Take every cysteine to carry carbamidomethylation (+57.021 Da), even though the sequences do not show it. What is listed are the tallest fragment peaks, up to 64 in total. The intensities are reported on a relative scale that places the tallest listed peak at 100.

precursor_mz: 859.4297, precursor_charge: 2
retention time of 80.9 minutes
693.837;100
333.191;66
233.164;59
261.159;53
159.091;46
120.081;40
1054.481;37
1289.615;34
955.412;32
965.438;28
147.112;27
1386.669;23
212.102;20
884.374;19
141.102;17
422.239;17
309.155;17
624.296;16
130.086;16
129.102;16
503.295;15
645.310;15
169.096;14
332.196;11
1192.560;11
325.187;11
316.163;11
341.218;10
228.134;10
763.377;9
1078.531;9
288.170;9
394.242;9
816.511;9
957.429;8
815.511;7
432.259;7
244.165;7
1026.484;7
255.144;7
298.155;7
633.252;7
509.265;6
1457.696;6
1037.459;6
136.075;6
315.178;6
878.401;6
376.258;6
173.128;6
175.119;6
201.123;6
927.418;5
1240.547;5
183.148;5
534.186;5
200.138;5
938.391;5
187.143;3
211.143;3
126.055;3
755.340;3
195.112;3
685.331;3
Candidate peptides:
  IFAPPNISDMEAVWK [firm]
PTMs: none | Elemental formula: C80H120N18O22S | Bonds covered: 11 of 14 | Species: Mus musculus | Order taken from the database: I1-F2, N6-I7, M10-E11
Peak identities: 693.837 -> y12^2, 333.191 -> y2, 233.164 -> a2, 261.159 -> b2, 159.091 -> W immonium, 120.081 -> F immonium, 1289.615 -> y11, 965.438 -> y8, 147.112 -> y1, 1386.669 -> y12, 212.102 -> int. PN, 141.102 -> int. AP-CO, 422.239 -> int. PPNI, 309.155 -> int. PPN, 624.296 -> int. PPNISD, 130.086 -> y1-NH3, 129.102 -> y1-H2O, 503.295 -> y4, 645.310 -> y11^2, 169.096 -> int. AP, 332.196 -> b3, 1192.560 -> y10, 325.187 -> int. PNI, 316.163 -> y2-NH3, 228.134 -> int. NI, 763.377 -> y6, 432.259 -> y3, 1457.696 -> y13, 315.178 -> y2-H2O, 878.401 -> y7, 173.128 -> int. IS-CO, 201.123 -> int. IS, 200.138 -> int. NI-CO, 195.112 -> int. PP, 685.331 -> y12-NH3^2

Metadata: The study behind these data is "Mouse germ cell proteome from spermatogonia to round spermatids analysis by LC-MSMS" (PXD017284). Derived from Mus musculus. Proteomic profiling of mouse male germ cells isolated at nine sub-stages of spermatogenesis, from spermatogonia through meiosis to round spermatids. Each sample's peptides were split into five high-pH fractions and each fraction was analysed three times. The sample: material: male germ cells; fraction: fraction 5. The proteins underwent trypsin digestion. Spectra from Q Exactive HF, fragmentation method HCD.